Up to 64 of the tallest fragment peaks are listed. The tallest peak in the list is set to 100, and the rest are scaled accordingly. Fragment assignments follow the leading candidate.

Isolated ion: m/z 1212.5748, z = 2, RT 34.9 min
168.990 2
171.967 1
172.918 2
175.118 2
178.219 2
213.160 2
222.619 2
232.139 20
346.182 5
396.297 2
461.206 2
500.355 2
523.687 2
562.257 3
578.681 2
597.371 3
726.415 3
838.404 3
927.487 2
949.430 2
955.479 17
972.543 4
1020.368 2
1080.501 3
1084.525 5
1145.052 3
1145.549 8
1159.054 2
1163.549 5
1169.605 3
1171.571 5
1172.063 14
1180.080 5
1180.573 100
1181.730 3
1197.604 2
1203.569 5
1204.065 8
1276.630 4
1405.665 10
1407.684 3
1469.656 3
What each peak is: 175.12 y1, 232.14 y2, 461.21 y4, 562.26 y5, 838.40 y7, 1080.50 y9, 1469.66 y12, 213.16 b2, 597.37 b5, 726.42 b6, 955.48 b8, 1084.53 b9, 1197.60 b10, 949.43 y8-NH3, 1276.63 y11-CH4SO, 1405.67 y12-CH4SO, 1180.57 b10-NH3, 927.49 a8, 1169.61 a10, 1203.57 precursor-H2O²⁺, 1204.07 precursor-NH3²⁺
Rank 1: IVLRDENDELM[+15.9949]NQYLTNN[+0.9840]GR (low, 55%) / IVLRDENDELM[+15.9949]NQYLTN[+0.9840]NGR (low, 40%)
These differ only in where the modification sits.
Protein match: Thioredoxin family protein (Fjoh_0571, A5FMG8)
Protein positions: 110-129
Taxon: Flavobacterium johnsoniae

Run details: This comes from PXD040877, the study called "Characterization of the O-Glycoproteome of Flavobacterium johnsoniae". Sample origin: Flavobacterium johnsoniae UW101. Experimental condition: strain: UW101; extract: SDS-PAGE gel bands, trypsin digest. Proteins were proteolysed with trypsin. Instrument for these spectra: Orbitrap Fusion Lumos.